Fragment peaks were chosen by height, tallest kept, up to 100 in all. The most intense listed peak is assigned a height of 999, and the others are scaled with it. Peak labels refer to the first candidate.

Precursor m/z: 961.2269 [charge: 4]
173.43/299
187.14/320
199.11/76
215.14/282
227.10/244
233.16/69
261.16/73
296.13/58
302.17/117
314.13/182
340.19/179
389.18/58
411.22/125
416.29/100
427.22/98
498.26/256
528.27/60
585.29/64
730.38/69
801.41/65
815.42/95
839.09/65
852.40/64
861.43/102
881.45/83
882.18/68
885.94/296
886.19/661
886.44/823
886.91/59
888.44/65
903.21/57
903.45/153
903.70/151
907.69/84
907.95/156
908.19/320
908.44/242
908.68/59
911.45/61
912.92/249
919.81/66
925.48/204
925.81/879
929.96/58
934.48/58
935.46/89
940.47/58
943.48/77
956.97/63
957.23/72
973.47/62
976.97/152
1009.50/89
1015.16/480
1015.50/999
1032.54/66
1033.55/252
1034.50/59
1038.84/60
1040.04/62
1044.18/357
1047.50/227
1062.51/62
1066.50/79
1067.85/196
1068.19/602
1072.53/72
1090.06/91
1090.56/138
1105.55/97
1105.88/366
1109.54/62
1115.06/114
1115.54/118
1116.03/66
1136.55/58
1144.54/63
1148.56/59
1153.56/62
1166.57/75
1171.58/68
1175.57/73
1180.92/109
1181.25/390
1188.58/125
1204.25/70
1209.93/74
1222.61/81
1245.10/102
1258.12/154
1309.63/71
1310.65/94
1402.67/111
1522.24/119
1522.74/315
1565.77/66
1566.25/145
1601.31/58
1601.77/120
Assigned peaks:
416.29	y4
861.43	y9
1047.50	y11 +GE
912.92	y18++
976.97	y19++ +K
1115.06	y21++ +YI
1188.58	y22++ +F
1245.10	y23++ +L
1309.63	y24++ +E
1402.67	y25++ +W
935.46	y25+++
1522.24	y28++ +PAA
1015.16	y28+++
1565.77	y29++ +S
1044.18	y29+++
1067.85	y30+++ +A
1105.55	y31+++ +L
1148.56	y32+++ +E
1180.92	y33+++ +P
885.94	y33++++
1209.93	y34+++ +S
907.69	y34++++
215.14	b2 +TL
302.17	b3 +S
528.27	b5 +PE
187.14	a2
956.97	prec-NH3++++
296.13	int. SPE-H2O
314.13	int. SPE
340.19	int. PEL
411.22	int. PELA
427.22	int. LSPE
498.26	int. PELAS
886.19	y33++++ M+1
886.44	y33++++ M+2
907.95	y34++++ M+1
908.19	y34++++ M+2
908.44	y34++++ M+3
957.23	prec-NH3++++ M+1
1015.50	y28+++ M+1
1068.19	y30+++ M+1
1105.88	y31+++ M+1
1181.25	y33+++ M+1
1522.74	y28++ M+1
Candidates:
- TLSPELASPAAWELFYIKGGEEYNKGEGSADDVAVK: almost certain, 99%
Mods: none | Calculated monoisotopic mass: 3840.8734 Da | Error: +1.3 ppm | Intensity explained: 63% | Bonds covered: 17 of 35 | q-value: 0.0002 | Source protein: ABC transporter, substrate-binding protein, family 5 (CLOSTASPAR_05381, C0D7Y4) | Organism: [Clostridium] asparagiforme | Residues the ladder does not order: T1-L2, P9-A11, Y16-I17, G19-K25, G26-E27, G28-D32, V33-K36

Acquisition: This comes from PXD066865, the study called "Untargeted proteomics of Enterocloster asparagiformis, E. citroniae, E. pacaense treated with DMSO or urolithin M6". Experimental condition: material: cell lysate; treatment: vehicle (DMSO); time: 4 h. The proteins were cleaved with trypsin. Data acquired on Orbitrap Fusion.